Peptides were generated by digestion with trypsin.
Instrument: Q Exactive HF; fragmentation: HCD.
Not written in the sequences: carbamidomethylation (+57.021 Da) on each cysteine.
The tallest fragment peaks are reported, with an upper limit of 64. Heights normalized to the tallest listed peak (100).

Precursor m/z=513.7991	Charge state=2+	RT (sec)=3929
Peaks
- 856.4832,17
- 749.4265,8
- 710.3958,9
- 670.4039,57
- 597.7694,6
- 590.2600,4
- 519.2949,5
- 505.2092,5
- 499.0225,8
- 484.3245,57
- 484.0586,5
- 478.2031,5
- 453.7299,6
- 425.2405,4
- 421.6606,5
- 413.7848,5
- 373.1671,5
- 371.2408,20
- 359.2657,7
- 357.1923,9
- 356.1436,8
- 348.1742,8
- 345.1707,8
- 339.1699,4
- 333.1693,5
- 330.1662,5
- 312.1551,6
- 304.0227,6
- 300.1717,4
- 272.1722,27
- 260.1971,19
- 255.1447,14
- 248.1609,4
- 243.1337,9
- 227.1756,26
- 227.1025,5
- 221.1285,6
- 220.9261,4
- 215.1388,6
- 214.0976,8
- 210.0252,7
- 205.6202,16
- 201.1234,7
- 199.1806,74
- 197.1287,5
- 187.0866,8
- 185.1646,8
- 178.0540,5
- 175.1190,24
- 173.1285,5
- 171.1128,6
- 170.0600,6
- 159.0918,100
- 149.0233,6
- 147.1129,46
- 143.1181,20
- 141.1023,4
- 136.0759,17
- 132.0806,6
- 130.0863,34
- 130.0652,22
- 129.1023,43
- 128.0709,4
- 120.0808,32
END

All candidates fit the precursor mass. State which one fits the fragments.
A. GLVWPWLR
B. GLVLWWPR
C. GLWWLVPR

The answer is GLWWLVPR, option C.

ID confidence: 99%
Peak labels: 143.1181 [a(2)], 159.0918 [immonium W], 171.1128 [b(2)], 175.1190 [y(1)], 255.1447 [y(2)-NH3], 272.1722 [y(2)], 357.1923 [b(3)], 371.2408 [y(3)], 484.3245 [y(4)], 670.4039 [y(5)], 856.4832 [y(6)]